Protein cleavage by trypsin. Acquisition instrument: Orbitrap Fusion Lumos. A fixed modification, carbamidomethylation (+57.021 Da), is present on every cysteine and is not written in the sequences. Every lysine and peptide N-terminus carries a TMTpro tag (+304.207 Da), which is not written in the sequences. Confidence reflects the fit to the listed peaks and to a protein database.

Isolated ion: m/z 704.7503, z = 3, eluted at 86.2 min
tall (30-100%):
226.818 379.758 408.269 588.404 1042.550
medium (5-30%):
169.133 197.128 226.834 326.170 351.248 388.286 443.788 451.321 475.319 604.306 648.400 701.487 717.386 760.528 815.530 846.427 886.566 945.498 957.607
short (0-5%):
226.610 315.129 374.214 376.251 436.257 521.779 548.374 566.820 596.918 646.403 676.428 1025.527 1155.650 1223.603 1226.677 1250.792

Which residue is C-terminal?
R = arginine.

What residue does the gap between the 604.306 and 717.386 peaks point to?
The residue matching the gap of 113.080 is leucine or isoleucine (L/I), residue mass 113.084.

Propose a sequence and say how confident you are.
  AVLLGGAAIPVELTEQAR (very high)

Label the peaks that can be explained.
ion	m/z
y3	374.214
y5	604.306
y6	717.386
y7	846.427
y8	945.498
y9	1042.550
y9^2+	521.779
y11	1226.677
b1	376.251
b2	475.319
b3	588.404
b4	701.487
b6	815.530
b7	886.566
b8	957.607
y9-17	1025.527
PV-28 internal	169.133
PV internal	197.128
PVE internal	326.170